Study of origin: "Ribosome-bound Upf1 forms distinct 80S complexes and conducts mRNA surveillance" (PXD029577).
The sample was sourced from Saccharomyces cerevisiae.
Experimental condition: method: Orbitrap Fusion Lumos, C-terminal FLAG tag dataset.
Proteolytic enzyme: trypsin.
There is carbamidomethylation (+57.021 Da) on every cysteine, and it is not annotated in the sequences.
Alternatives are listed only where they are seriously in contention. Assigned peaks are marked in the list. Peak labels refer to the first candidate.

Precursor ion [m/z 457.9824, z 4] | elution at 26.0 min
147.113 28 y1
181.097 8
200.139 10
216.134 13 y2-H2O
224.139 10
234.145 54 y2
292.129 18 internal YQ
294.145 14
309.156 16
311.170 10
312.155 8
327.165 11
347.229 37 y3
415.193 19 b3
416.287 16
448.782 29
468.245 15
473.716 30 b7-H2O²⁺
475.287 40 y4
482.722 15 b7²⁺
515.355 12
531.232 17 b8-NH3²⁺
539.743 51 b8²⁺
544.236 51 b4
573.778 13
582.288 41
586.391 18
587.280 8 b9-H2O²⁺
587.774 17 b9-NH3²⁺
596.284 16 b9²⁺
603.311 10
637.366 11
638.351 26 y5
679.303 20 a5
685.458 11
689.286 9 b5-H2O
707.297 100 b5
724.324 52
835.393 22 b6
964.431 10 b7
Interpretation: REEEYKENLYQLSK (0.99)
Theoretical neutral mass: 1827.9003 Da
Precursor mass error: +0.1 ppm
Explained intensity: 66%
Bond coverage: 11 of 13
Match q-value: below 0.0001
From protein: Ribosome assembly factor MRT4 (MRT4, P33201)
Position in protein: 81-94
Residues whose order the peaks leave open: R1-E3